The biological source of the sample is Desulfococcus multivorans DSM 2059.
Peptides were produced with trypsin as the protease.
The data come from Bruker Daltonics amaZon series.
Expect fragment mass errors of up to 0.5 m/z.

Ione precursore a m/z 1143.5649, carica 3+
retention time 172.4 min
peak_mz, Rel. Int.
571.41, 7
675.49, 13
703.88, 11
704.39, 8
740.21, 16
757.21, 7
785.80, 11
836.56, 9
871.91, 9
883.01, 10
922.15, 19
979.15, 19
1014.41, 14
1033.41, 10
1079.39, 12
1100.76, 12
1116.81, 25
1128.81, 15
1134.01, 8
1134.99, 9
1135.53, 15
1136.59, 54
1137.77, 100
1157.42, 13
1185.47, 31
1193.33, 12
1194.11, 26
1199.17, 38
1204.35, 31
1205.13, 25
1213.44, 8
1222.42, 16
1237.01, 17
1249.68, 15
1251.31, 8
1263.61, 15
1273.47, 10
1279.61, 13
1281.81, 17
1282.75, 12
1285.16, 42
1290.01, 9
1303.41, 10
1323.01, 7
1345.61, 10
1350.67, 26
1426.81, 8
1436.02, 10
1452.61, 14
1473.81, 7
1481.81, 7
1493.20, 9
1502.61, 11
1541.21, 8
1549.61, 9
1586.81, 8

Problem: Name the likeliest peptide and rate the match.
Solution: AGDIAVTTMALLDEANTATYGHPEISQVNIGAGK
Confidence: firm

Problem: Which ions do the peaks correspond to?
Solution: 675.49 [y13++] | 703.88 [y14++] | 871.91 [y17++] | 922.15 [y18++] | 979.15 [y19++] | 1014.41 [y20++] | 1079.39 [y21++] | 1136.59 [y22++] | 1193.33 [y23++] | 1249.68 [y24++] | 1285.16 [y25++] | 1350.67 [y26++] | 1586.81 [b16+] | 1222.42 [b24++] | 1436.02 [b28++] | 1549.61 [b30++] | 1426.81 [b28-H2O++] | 1157.42 [b23++ or b12+] | 1137.77 [p-H2O+++]

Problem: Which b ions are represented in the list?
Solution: b16, b24, b28 and b30.